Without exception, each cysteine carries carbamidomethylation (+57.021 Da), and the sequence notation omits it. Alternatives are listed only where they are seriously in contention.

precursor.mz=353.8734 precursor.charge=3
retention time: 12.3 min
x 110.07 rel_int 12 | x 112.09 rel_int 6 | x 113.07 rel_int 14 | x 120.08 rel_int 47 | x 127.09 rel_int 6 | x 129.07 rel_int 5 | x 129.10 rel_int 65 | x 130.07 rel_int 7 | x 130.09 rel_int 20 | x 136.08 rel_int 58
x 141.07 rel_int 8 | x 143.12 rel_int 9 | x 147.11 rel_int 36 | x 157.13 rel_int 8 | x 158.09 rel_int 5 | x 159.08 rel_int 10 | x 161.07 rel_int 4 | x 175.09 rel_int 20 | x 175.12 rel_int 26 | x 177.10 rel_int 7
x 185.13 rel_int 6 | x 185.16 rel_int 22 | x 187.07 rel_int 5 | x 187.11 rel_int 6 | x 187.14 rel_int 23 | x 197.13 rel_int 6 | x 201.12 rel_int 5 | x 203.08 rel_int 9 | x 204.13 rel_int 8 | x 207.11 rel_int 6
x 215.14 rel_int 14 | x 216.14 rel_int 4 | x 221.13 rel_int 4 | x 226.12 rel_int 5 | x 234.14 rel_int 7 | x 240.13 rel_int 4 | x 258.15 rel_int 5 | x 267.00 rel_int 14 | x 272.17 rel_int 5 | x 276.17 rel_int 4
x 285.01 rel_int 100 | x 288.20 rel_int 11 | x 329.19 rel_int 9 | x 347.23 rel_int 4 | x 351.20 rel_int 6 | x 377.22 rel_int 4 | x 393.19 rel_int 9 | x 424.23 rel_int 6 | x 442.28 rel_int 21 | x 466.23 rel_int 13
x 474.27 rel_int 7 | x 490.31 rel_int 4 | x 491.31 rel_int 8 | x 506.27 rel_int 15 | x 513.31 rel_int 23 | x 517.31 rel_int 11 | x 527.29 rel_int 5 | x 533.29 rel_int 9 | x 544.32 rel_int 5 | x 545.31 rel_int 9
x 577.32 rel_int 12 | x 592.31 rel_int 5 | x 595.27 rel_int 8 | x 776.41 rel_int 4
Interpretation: VIADKADLSK
Confidence in the match: 90%
Could also be: n/a
Theoretical neutral mass: 1058.5972 Da
Precursor mass error: +1.1 ppm
Backbone bonds with an ion: 6 of 9
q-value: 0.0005
Observed mass: 1058.598 Da
Order taken from the database: V1-I2, D4-K5, A6-D7
Annotated peaks:
x 110.07 rel_int 12 ann ? | x 112.09 rel_int 6 ann ? | x 113.07 rel_int 14 ann ? | x 120.08 rel_int 47 ann ? | x 127.09 rel_int 6 ann ? | x 129.07 rel_int 5 ann ? | x 129.10 rel_int 65 ann y1-18 | x 130.07 rel_int 7 ann ? | x 130.09 rel_int 20 ann y1-17 | x 136.08 rel_int 58 ann ?
x 141.07 rel_int 8 ann ? | x 143.12 rel_int 9 ann ? | x 147.11 rel_int 36 ann y1 | x 157.13 rel_int 8 ann ? | x 158.09 rel_int 5 ann ? | x 159.08 rel_int 10 ann ? | x 161.07 rel_int 4 ann ? | x 175.09 rel_int 20 ann ? | x 175.12 rel_int 26 ann ? | x 177.10 rel_int 7 ann ?
x 185.13 rel_int 6 ann ? | x 185.16 rel_int 22 ann a2 | x 187.07 rel_int 5 ann ? | x 187.11 rel_int 6 ann ? | x 187.14 rel_int 23 ann ? | x 197.13 rel_int 6 ann ? | x 201.12 rel_int 5 ann ? | x 203.08 rel_int 9 ann ? | x 204.13 rel_int 8 ann ? | x 207.11 rel_int 6 ann ?
x 215.14 rel_int 14 ann ? | x 216.14 rel_int 4 ann ? | x 221.13 rel_int 4 ann ? | x 226.12 rel_int 5 ann ? | x 234.14 rel_int 7 ann y2 | x 240.13 rel_int 4 ann ? | x 258.15 rel_int 5 ann ? | x 267.00 rel_int 14 ann ? | x 272.17 rel_int 5 ann ? | x 276.17 rel_int 4 ann ?
x 285.01 rel_int 100 ann ? | x 288.20 rel_int 11 ann ? | x 329.19 rel_int 9 ann ? | x 347.23 rel_int 4 ann y3 | x 351.20 rel_int 6 ann ? | x 377.22 rel_int 4 ann ? | x 393.19 rel_int 9 ann ? | x 424.23 rel_int 6 ann y8^2 | x 442.28 rel_int 21 ann ? | x 466.23 rel_int 13 ann ?
x 474.27 rel_int 7 ann ? | x 490.31 rel_int 4 ann ? | x 491.31 rel_int 8 ann ? | x 506.27 rel_int 15 ann ? | x 513.31 rel_int 23 ann ? | x 517.31 rel_int 11 ann ? | x 527.29 rel_int 5 ann ? | x 533.29 rel_int 9 ann y5 | x 544.32 rel_int 5 ann ? | x 545.31 rel_int 9 ann ?
x 577.32 rel_int 12 ann ? | x 592.31 rel_int 5 ann ? | x 595.27 rel_int 8 ann ? | x 776.41 rel_int 4 ann y7

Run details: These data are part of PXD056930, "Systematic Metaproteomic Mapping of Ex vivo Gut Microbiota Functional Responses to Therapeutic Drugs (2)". The digestion used trypsin. Acquisition details: instrument Orbitrap Exploris 480, fragmentation HCD.